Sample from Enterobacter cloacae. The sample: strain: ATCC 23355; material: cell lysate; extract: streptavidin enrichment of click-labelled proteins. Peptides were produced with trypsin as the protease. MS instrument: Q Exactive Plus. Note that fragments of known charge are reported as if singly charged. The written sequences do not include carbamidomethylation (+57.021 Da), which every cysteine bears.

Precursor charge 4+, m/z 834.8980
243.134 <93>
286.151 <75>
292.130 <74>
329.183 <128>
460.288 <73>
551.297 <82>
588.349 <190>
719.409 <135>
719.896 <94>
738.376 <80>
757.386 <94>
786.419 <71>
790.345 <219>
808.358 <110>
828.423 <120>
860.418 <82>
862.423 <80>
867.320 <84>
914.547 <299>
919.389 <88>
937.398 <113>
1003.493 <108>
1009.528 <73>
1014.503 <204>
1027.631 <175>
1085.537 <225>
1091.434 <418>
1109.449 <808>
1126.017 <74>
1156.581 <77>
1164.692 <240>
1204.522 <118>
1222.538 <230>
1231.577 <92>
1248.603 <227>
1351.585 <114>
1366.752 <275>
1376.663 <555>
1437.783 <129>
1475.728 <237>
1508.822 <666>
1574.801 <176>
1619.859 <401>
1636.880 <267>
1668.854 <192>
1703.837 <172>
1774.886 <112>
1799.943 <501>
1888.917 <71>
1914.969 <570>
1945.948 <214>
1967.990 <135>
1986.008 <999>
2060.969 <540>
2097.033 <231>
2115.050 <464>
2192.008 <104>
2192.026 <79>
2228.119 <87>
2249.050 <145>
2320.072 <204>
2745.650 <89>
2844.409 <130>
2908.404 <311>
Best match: ELGEHNGAEGDLEADYQAASDHLNLVQTALR
Estimated confidence: firm
Modified residues: none | Bond coverage: 18 of 30 | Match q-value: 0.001
Labelled peaks:
ion	m/z
y4	460.288
y5	588.349
y8	914.547
y9	1027.631
y10	1164.692
y12	1366.752
y13	1437.783
y14	1508.822
y15	1636.880
y16	1799.943
y17	1914.969
y18	1986.008
y19	2115.050
y20	2228.119
y27	2908.404
b2	243.134
b8	808.358
b9	937.398
b11	1109.449
b12	1222.538
b13	1351.585
y15-NH3	1619.859
y18-H2O	1967.990
y19-H2O	2097.033
b8-H2O	790.345
b9-H2O	919.389
b11-H2O	1091.434
b12-H2O	1204.522
internal YQ	292.130
internal VQT	329.183